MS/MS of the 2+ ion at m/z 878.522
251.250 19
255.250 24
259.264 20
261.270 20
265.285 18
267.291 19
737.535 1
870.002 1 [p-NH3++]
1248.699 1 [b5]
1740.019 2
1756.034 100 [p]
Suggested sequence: [+304.2071]-K[+304.2071]NHMEGK[+304.2071] (prob. 0.60)

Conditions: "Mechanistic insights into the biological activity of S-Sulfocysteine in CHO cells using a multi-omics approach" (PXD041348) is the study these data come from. Species of origin: Cricetulus griseus. Proteolysis was carried out with trypsin. The mass spectrometer used for acquisition was timsTOF Pro.